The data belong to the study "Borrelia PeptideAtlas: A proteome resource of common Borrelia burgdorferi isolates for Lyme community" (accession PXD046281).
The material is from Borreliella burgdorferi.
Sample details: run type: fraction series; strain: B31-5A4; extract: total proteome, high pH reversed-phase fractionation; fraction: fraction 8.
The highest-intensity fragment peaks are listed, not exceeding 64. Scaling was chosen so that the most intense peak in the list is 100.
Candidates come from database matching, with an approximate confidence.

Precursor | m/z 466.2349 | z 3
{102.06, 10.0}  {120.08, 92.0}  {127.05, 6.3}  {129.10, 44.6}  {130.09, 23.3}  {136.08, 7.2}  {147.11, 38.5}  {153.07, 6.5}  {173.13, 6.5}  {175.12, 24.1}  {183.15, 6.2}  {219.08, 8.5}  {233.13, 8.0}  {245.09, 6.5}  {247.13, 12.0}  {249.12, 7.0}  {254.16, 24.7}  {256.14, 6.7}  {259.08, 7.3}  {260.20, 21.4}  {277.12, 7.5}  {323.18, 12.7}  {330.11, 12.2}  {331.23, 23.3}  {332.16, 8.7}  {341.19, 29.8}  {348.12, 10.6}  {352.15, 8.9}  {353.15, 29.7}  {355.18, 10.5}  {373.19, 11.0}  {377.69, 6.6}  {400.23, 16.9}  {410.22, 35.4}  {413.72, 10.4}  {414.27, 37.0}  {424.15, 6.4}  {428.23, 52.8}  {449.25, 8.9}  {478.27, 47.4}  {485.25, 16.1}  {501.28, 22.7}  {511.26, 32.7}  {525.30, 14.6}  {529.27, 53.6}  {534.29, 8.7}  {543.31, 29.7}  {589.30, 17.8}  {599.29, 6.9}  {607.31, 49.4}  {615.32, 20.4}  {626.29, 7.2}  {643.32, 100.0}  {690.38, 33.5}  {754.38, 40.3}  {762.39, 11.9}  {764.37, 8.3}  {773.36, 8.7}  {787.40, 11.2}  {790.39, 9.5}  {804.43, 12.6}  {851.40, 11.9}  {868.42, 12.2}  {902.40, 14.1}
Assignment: RPSSTNFEM[Oxidation]ALK (prob. 0.99)
Mods: oxidation on M9
Chemical formula: C59H97N17O20S
Matched intensity: 82%
Measured neutral mass: 1395.683 Da
Labelled peaks:
b6: 643.32
imm. F: 120.08
b5: 529.27
b4: 428.23
y5: 607.31
y4: 478.27
y1-H2O: 129.10
y6: 754.38
y1: 147.11
y4-CH4SO: 414.27
b4-H2O: 410.22
y6-CH4SO: 690.38
b5-H2O: 511.26
b3: 341.19
y5-CH4SO: 543.31
b2: 254.16
y1-NH3: 130.09
y3: 331.23
a5: 501.28
y2: 260.20
a6: 615.32
y5-H2O: 589.30
a4: 400.23
b8-NH3: 902.40
b3-H2O: 323.18
y7-CH4SO: 804.43
int(EM[Oxidation]A-H2O): 330.11
y7: 868.42
y7-NH3: 851.40
a7: 762.39
int(EM[Oxidation]A): 348.12
imm. E: 102.06
b7: 790.39
b7-NH3: 773.36
int(M[Oxidation]AL): 332.16
int(M[Oxidation]A): 219.08
int(FE): 277.12
b6-NH3: 626.29
int(FE-CO): 249.12
b5-H2O^2+: 256.14
y6^2+: 377.69
int(FEM[Oxidation]): 424.15